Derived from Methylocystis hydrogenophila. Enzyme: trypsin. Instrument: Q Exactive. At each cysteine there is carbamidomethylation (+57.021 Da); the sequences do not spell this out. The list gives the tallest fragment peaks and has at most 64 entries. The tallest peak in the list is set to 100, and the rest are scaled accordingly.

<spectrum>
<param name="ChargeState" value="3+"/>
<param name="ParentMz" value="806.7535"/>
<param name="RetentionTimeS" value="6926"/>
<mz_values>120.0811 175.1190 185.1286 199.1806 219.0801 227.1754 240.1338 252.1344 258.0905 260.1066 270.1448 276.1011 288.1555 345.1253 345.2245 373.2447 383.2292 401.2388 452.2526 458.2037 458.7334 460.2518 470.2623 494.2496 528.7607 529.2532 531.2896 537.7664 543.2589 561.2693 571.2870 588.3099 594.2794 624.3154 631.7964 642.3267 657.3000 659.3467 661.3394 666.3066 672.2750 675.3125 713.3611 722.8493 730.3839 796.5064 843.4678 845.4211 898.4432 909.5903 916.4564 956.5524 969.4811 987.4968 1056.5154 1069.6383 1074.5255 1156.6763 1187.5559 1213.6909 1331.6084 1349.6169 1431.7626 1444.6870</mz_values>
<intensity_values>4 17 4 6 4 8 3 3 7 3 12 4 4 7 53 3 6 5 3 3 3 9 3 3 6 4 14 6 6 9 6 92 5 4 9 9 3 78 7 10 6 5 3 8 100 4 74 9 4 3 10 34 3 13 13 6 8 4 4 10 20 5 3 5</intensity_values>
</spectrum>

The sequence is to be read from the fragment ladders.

Precursor neutral mass is 2417.239 Da (m/z 806.7535, charge state 3+).

Start at 19.018 (water plus a proton) and follow the y series from the C-terminus:
y1 175.1190: +156.1012 = R
y3 345.2245: +170.1055 = possibly A + V, or G + L/I (order not shown)
y4 460.2518: +115.0273 = D
y5 531.2896: +71.0378 = A
y6 588.3099: +57.0203 = G
y7 659.3467: +71.0368 = A
y8 730.3839: +71.0372 = A
y9 843.4678: +113.0839 = L/I
y10 956.5524: +113.0846 = L/I
y11 1069.6383: +113.0859 = L/I
y12 1156.6763: +87.0380 = S
y13 1213.6909: +57.0146 = G
y15 1431.7626: +218.0717 = possibly A + M(+15.99), or M + S (order not shown)
MH+ - last y ion: 986.48 = a gap (residues unknown)

b series, read from the N-terminus, starting from a proton (1.007):
b ion 288.1555: +287.1482 = possibly M + R (order not shown)
b ion 401.2388: +113.0833 = L/I
b ion 561.2693: +160.0305 = C(+57.02)
b ion 845.4211: +284.1518 = possibly Q + R (order not shown)
b ion 916.4564: +71.0353 = A
b ion 987.4968: +71.0404 = A
b ion 1074.5255: +87.0287 = S
b ion 1349.6169: +275.0914 = possibly M(+15.99) + Q (order not shown)

Joining the ladders at b 1074.5255 and y 1213.6909: 131.04 = M

What the steps support is {287.1482}LC{284.1518}AASMGSLLLAAGAD{170.1055}R; they leave the rest open. Any L could be I.

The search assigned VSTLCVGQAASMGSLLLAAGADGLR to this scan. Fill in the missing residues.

287.1482 = VST (calculated 287.148)
284.1518 = VGQ (calculated 284.148)
170.1055 = GL (calculated 170.106)
Peptide mass: 2417.241 Da (calculated).

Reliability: firm, 99%
Annotation: y1 (175.1190), y3 (345.2245), y4 (460.2518), y5 (531.2896), y6 (588.3099), y7 (659.3467), y8 (730.3839), y9 (843.4678), y10 (956.5524), y11 (1069.6383), y12 (1156.6763), y13 (1213.6909), y15 (1431.7626), b3 (288.1555), b4 (401.2388), b5 (561.2693), b8 (845.4211), b9 (916.4564), b10 (987.4968), b11 (1074.5255), b14 (1349.6169), y6-NH3 (571.2870), y8-NH3 (713.3611), y10-NH3^2 (470.2623), b3-H2O (270.1448), b4-H2O (383.2292), b5-H2O (543.2589), b6-H2O (642.3267), b9-H2O (898.4432), b10-H2O (969.4811), b11-H2O (1056.5154), b12-H2O (1187.5559), b14-H2O (1331.6084), b15-H2O (1444.6870), a4 (373.2447), internal LA (185.1286), internal LL-CO (199.1806), internal SM (219.0801), internal LL (227.1754), internal SMG-H2O (258.0905), internal CV (260.1066), internal SMG (276.1011)